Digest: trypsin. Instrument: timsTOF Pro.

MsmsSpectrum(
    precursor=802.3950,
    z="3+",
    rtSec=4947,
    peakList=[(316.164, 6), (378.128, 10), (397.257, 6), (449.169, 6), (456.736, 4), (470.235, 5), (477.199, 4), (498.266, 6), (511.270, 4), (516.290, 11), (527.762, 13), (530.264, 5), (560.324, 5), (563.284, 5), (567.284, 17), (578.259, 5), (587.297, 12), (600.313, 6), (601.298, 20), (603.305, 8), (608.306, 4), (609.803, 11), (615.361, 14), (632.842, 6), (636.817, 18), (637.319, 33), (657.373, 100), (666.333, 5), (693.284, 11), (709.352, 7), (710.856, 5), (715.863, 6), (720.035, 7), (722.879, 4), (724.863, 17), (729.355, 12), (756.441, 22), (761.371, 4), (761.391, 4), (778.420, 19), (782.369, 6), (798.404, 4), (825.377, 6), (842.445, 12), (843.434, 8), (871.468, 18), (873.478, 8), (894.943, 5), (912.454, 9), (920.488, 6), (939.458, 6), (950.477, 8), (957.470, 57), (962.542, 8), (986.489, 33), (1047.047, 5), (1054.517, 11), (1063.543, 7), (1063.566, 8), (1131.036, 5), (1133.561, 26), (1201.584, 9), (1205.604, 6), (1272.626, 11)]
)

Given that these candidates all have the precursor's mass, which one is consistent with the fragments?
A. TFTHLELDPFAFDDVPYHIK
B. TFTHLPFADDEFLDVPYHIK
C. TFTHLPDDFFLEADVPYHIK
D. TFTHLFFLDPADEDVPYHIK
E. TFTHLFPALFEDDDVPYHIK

Answer: A

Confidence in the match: confident
What each peak is: 397.257 is y3+ +HIK, 560.324 is y4+ +Y, 657.373 is y5+ +P, 756.441 is y6+ +V, 871.468 is y7+ +D, 986.489 is y8+ +D, 1133.561 is y9+ +F, 567.284 is y9++, 724.863 is y12++ +PFA, 782.369 is y13++ +D, 600.313 is b5+, 729.355 is b6+ +E, 842.445 is b7+ +L, 957.470 is b8+ +D, 1054.517 is b9+ +P, 527.762 is b9++, 1201.584 is b10+ +F, 601.298 is b10++, 1272.626 is b11+ +A, 636.817 is b11++, 825.377 is b14++ +FDD, 715.863 is y12-H2O++, 939.458 is b8-H2O+, 470.235 is b8-H2O++, 316.164 is int. PFA, 378.128 is int. FDD, 449.169 is int. AFDD, 477.199 is int. FDDV, 578.259 is int. PFAFD, 693.284 is int. PFAFDD